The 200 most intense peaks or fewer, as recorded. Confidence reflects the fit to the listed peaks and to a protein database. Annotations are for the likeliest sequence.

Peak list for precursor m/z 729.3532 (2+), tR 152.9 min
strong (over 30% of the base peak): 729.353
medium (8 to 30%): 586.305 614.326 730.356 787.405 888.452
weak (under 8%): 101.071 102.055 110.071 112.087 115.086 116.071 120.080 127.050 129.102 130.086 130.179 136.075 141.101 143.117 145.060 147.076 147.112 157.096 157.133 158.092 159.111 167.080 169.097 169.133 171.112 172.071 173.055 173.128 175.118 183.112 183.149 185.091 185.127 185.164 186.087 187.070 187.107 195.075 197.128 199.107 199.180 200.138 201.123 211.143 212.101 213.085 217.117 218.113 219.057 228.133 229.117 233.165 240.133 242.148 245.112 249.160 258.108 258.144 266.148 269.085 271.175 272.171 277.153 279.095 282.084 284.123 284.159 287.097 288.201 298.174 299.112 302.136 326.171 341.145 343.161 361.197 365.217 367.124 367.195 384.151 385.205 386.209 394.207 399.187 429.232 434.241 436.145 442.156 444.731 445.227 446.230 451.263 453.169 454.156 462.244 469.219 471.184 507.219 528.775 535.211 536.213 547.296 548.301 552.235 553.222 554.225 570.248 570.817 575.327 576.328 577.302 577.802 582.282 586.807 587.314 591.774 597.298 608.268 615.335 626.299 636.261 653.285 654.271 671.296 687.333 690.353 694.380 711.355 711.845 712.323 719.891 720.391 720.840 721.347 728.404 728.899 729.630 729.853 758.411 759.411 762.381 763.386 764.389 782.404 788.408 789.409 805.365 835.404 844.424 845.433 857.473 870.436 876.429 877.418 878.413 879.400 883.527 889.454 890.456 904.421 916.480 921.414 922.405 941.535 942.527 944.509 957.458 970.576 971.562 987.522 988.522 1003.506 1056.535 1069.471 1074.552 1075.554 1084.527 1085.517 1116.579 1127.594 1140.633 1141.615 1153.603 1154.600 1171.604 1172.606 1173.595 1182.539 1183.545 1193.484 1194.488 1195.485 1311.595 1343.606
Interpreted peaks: no assignments
Rank 1: none found
Measured neutral mass: 1456.692 Da

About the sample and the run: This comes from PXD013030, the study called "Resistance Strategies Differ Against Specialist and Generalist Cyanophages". Experimental condition: organism: Synechococcus; treatment: cyanophage infection. Protein digestion was performed with trypsin. Setup: Q Exactive, HCD.